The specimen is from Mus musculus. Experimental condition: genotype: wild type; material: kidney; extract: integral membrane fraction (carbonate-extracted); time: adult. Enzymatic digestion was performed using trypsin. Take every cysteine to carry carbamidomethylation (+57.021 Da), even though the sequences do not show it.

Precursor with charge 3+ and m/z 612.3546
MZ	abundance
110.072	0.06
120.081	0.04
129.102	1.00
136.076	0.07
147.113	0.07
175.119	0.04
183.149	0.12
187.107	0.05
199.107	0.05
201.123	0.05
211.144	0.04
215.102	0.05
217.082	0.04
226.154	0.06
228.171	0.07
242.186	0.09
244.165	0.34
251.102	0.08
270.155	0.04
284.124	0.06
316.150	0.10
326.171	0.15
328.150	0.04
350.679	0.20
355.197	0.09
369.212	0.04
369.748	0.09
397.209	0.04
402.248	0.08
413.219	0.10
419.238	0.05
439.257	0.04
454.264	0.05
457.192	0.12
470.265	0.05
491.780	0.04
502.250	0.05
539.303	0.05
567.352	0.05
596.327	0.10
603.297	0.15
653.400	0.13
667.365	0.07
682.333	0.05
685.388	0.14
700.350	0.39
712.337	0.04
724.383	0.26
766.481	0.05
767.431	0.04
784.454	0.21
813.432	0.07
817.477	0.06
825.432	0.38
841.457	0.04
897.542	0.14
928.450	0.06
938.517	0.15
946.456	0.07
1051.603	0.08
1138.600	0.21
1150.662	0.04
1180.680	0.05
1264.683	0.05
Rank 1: KSVAGEIVLITGAGHGIGR (confident)
Elemental formula: C80H139N25O24
Error: -0.3 ppm
Explained intensity: 30%
Protein match: Estradiol 17-beta-dehydrogenase 11 (Hsd17b11, Q9EQ06)
Precursor neutral mass: 1834.042 Da
Order not fixed by the main ion series: K1-I7, G16-G18
Peak identities: 110.072 = imm(H); 175.119 = y1+; 199.107 = b2-NH3+; 270.155 = y5++; 369.212 = b4-NH3+; 402.248 = y4+; 413.219 = y9++; 539.303 = y5+; 596.327 = y6+; 667.365 = y7+; 685.388 = b7+; 724.383 = y8+; 767.431 = b8-NH3+; 784.454 = b8+; 825.432 = y9+; 897.542 = b9+; 938.517 = y10+; 1051.603 = y11+; 1150.662 = y12+
Probably mixed in: LKKPADITDVVKPIDLPTEEPK (4+, m/z 612.35): 147.113 = y1+; 242.186 = b2+; 244.165 = y2+; 502.250 = y4+; 603.297 = y5+; 653.400 = b6+; 700.350 = y6+; 766.481 = b7+; 813.432 = y7+; 1138.600 = y10+